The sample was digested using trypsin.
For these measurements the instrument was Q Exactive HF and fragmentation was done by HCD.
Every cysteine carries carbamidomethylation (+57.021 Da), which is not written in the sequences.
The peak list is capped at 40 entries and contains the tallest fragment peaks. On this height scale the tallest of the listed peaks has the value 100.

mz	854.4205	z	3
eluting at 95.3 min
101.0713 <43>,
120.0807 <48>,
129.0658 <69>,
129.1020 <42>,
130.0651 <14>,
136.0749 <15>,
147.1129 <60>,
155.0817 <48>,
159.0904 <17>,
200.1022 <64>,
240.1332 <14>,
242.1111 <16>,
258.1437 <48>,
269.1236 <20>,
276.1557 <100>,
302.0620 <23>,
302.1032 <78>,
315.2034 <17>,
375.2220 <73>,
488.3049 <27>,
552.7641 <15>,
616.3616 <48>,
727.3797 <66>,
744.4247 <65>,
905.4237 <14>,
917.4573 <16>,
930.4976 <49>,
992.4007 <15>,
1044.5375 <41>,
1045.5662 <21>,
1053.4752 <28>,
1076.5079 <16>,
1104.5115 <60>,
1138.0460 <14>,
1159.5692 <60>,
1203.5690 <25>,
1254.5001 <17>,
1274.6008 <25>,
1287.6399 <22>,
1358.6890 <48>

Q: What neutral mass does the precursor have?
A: 2560.240 Da, obtained as 3 × (m/z − 1.00728).

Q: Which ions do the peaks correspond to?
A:
y1 +K 147.1129
y2 +E 276.1557
y3 +V 375.2220
y4 +L 488.3049
y5 +Q 616.3616
y6 +Q 744.4247
y7 +W 930.4976
y8 +N 1044.5375
y9 +D 1159.5692
y10 +Q 1287.6399
y11 +A 1358.6890
y19^2 1138.0460
b2 +AG 129.0658
b3 +A 200.1022
b11 1104.5115
b11^2 552.7641
b12 +V 1203.5690
b13 +A 1274.6008
y1-H2O 129.1020
y2-H2O 258.1437
b4-H2O 269.1236
a2 101.0713
a11 1076.5079
imm(F) 120.0807
imm(W) 159.0904

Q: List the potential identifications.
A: AGASGFTFHVEVAQDNWQQLVEK (prob. 99%)

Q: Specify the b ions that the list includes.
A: b2, b3, b11, b12 and b13.

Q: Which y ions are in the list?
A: y1, y2, y3, y4, y5, y6, y7, y8, y9, y10, y11 and y19.

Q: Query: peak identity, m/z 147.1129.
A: m/z: 147.1129 | Ion: y1 | Description: the last residue (K), charge 1+

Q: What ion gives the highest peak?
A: Ion: y2. m/z: 276.1557. Corresponds to the last 2 residues (EK), charge 1+.